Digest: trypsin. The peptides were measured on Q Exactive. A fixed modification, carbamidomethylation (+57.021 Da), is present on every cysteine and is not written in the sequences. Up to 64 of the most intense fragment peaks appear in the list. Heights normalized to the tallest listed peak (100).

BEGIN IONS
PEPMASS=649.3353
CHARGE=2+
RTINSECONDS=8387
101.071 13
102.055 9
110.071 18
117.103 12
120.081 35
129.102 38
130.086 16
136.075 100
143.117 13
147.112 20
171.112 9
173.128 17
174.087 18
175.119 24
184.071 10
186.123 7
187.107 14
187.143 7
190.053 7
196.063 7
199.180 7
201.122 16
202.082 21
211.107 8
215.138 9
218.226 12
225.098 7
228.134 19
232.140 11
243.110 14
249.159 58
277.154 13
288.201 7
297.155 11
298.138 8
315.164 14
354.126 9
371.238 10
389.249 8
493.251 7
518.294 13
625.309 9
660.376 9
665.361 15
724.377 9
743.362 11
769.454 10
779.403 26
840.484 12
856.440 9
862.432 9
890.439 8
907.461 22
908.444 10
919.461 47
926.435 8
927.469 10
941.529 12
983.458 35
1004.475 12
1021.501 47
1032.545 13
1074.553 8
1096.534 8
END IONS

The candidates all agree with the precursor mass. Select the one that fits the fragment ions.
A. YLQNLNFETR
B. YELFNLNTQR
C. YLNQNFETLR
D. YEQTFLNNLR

C
Looking at matched b and y ions, we get 4 for A, 1 for B, 9 for C and 2 for D.

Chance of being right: 90%
Identified fragments: 136.08: Y immonium, 249.16: a2, 1021.50: y8, 120.08: F immonium, 779.40: y6, 175.12: y1, 907.46: y7, 665.36: y5, 518.29: y4, 101.07: Q immonium, 277.15: b2, 1004.48: y8-NH3, 371.24: y3-H2O, 102.06: E immonium, 890.44: y7-NH3, 389.25: y3, 288.20: y2
Probably co-isolated: NSLGSDVM[Oxidation]FVGR, 2+, precursor 649.31. Ions: 202.08: b2, 232.14: y2, 315.16: b3, 625.31: y5, 724.38: y6, 926.44: y8, 983.46: y9